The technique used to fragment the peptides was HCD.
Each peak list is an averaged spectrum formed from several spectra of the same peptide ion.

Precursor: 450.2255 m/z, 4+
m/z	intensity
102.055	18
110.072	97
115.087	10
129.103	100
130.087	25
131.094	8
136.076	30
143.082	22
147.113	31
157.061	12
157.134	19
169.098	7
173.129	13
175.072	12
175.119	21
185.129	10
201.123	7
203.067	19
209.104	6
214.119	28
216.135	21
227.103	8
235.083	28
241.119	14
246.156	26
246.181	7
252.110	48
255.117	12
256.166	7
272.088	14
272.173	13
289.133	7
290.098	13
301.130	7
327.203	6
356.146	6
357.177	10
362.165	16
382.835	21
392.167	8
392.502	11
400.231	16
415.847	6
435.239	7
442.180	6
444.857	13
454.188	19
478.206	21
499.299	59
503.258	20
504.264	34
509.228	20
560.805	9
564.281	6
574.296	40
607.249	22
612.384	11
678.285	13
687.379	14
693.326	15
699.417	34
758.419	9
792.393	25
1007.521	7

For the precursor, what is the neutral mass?
That works out to 1796.873 Da: (m/z − 1.00728) × 4.

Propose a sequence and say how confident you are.
NHPEEAISKVEEC(cam)KK
How sure: very strong

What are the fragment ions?
102.055 -> E immonium, 110.072 -> H immonium, 129.103 -> y1-H2O, 130.087 -> y1-NH3, 147.113 -> y1, 235.083 -> b2-NH3, 252.110 -> b2, 356.146 -> PEE internal, 435.239 -> y3, 478.206 -> b4, 504.264 -> y8 2+, 560.805 -> y9 2+, 564.281 -> y4, 607.249 -> b5, 678.285 -> b6, 693.326 -> y5, 792.393 -> y6, 1007.521 -> y8

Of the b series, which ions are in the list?
b2, b4, b5 and b6.

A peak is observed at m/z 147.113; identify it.
The signal at m/z 147.113 is annotated y1: the last residue (K), charge 1+.

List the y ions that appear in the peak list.
y1, y3, y4, y5, y6, y8 and y9.